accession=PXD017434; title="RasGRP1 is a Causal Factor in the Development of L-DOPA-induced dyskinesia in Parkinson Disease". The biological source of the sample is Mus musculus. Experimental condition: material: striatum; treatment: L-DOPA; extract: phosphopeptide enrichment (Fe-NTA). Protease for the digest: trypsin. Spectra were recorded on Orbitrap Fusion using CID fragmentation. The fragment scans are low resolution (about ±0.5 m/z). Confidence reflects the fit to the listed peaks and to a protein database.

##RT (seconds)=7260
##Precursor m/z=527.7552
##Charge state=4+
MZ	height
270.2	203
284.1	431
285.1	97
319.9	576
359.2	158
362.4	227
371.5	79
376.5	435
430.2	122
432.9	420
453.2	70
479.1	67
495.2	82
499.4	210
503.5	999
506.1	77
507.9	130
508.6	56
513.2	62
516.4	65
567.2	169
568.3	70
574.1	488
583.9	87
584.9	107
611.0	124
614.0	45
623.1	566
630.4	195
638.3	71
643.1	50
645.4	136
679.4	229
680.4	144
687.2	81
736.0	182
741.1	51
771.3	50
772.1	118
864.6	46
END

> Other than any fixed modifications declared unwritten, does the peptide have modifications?
Reportable modification: yes; a TMT 6/10/11-plex tag on the N-terminus and phosphorylation on S12.

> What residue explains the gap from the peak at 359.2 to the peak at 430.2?
The residue matching the gap of 71.0 is alanine (A), residue mass 71.0.

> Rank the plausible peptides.
(tmt)-EAHAILPMQFHS(ph)FDR
Conf.: 0.99
Other candidates: none

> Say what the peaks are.
m/z 284.1: b3++
m/z 319.9: b4++
m/z 359.2: b1
m/z 376.5: b5++
m/z 430.2: b2
m/z 432.9: b6++
m/z 453.2: y10+++
m/z 503.5: parent-H3PO4++++
m/z 506.1: y4-H3PO4
m/z 567.2: b3
m/z 568.3: b3 13C
m/z 574.1: y8++ or y9-H3PO4++
m/z 583.9: y14+++
m/z 611.0: b9++
m/z 623.1: y9++
m/z 630.4: y10-H3PO4++
m/z 638.3: b4
m/z 643.1: y5-H3PO4
m/z 645.4: b14+++
m/z 679.4: y10++
m/z 736.0: y11++
m/z 741.1: y5
m/z 771.3: y12++
m/z 864.6: b6

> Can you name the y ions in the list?
y5, y9, y10, y11, y12 and y14.

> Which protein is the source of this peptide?
Neurobeachin (Nbea, Q9EPN1), residues 1765 to 1779.

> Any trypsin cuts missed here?
No.

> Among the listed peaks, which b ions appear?
b1, b2, b3, b4, b5, b6, b9 and b14.